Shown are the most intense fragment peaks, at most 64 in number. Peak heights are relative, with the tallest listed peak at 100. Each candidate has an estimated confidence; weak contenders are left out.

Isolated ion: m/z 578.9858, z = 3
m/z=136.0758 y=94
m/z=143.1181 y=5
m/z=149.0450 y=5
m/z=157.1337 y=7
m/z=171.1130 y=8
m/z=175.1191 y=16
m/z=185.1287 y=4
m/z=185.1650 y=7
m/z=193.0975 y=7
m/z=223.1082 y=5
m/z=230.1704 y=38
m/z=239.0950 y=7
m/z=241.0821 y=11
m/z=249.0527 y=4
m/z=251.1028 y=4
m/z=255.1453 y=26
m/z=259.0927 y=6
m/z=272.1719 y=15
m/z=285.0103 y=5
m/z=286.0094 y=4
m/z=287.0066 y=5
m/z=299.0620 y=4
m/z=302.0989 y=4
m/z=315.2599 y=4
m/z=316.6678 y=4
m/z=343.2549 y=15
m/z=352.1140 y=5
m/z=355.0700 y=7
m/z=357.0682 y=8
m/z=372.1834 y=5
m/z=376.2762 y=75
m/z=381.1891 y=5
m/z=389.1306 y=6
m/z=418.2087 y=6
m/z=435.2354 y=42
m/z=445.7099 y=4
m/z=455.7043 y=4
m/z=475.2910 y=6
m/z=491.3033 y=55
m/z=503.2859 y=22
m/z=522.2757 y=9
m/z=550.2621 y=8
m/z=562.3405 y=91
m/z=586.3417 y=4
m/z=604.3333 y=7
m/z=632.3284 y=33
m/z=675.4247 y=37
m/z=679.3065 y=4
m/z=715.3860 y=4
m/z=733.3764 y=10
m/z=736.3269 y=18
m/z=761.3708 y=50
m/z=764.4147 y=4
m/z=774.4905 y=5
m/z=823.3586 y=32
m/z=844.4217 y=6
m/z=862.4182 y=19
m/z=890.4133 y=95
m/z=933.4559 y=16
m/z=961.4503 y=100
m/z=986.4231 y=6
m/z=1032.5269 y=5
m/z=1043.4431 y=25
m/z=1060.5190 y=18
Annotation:
* 376.2762 = y1 +K(tmt)
* 491.3033 = y2 +D
* 562.3405 = y3 +A
* 675.4247 = y4 +I
* 774.4905 = y5 +V
* 343.2549 = b1 +(tmt)-L
* 503.2859 = b2 +C(cam)
* 632.3284 = b3 +E
* 761.3708 = b4 +E
* 890.4133 = b5 +E
* 961.4503 = b6 +A
* 1060.5190 = b7 +V
* 315.2599 = a1
* 475.2910 = a2
* 604.3333 = a3
* 733.3764 = a4
* 862.4182 = a5
* 933.4559 = a6
* 1032.5269 = a7
* 143.1181 = int(AV-CO)
* 157.1337 = int(IA-CO)
* 171.1130 = int(AV)
* 185.1287 = int(IA)
* 241.0821 = int(EE-H2O)
* 259.0927 = int(EE)
* 230.1704 = cleaved tag
Peptide: (tmt)-LC(cam)EEEAVIADK(tmt)
Reliability: firm, 99%
Mods: a TMT 6/10/11-plex tag on the N-terminus, carbamidomethylation on C2 and a TMT 6/10/11-plex tag on K11 | Monoisotopic mass: 1733.9275 Da | Precursor error: +4.6 ppm | Matched intensity: 63% | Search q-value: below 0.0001 | Source protein: Dystonin (Dst, Q91ZU6) | Protein positions: 1194-1204

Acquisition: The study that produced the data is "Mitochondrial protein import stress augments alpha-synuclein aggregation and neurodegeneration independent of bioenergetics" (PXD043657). The material is from Mus musculus. Recorded for this sample: material: spinal cord, Triton X-100 insoluble fraction; extract: 0.5% Triton X-100 insoluble fraction. The digesting enzyme was trypsin. MS instrument: Orbitrap Fusion Lumos.